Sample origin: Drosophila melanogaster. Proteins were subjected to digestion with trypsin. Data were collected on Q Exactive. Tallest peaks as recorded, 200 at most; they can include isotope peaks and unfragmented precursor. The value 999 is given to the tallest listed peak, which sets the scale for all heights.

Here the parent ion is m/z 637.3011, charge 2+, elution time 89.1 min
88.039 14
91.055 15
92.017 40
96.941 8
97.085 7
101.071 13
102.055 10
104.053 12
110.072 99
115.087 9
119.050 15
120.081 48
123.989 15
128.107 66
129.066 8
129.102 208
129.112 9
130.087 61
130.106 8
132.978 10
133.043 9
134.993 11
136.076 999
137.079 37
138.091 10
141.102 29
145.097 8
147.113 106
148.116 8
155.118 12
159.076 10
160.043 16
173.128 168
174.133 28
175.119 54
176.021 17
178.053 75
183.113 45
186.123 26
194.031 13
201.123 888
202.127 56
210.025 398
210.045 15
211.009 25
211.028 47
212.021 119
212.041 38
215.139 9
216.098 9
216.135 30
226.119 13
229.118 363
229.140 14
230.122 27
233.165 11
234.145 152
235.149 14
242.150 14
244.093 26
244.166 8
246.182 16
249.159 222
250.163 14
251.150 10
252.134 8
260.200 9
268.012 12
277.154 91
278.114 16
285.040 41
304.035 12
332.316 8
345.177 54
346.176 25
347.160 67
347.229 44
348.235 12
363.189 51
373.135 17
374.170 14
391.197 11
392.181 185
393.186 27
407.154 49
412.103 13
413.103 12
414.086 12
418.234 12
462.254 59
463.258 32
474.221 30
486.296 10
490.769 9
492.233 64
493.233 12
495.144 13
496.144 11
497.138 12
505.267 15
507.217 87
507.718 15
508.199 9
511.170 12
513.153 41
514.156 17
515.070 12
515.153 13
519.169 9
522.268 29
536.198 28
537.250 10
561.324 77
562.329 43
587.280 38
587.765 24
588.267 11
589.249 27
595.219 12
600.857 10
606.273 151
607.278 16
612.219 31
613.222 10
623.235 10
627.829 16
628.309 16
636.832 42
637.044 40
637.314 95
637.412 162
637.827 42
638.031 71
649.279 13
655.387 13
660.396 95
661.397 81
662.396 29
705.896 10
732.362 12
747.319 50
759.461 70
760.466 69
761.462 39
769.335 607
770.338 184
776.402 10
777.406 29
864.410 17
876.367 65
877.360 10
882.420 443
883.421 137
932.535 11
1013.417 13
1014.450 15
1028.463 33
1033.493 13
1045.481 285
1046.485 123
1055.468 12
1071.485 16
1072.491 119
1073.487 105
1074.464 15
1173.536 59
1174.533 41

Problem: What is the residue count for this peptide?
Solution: It contains 10 residues.

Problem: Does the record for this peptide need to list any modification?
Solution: No modifications to list.

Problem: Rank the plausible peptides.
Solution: DLYLYNEESK (confidence 99%)

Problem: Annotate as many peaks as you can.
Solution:
147.113  y1 +K
234.145  y2 +S
363.189  y3 +E
492.233  y4 +E
606.273  y5 +N
769.335  y6 +Y
882.420  y7 +L
1045.481  y8 +Y
229.118  b2 +DL
392.181  b3 +Y
505.267  b4 +L
129.102  y1-H2O
130.087  y1-NH3
216.135  y2-H2O
345.177  y3-H2O
474.221  y4-H2O
589.249  y5-NH3
864.410  y7-H2O
1028.463  y8-NH3
374.170  b3-H2O
88.039  a1
201.123  a2
216.098  int. NE-CO
244.093  int. NE
249.159  int. LY-CO
277.154  int. LY
278.114  int. YN
373.135  int. NEE
391.197  int. LYN
407.154  int. YNE
536.198  int. YNEE
102.055  E immonium
136.076  Y immonium
130.106  y1-H2O 13C
137.079  Y immonium 13C
148.116  y1 13C
202.127  a2 13C
230.122  b2 13C
235.149  y2 13C
250.163  int. LY-CO 13C
393.186  b3 13C
493.233  y4 13C
607.278  y5 13C
770.338  y6 13C
883.421  y7 13C
1046.485  y8 13C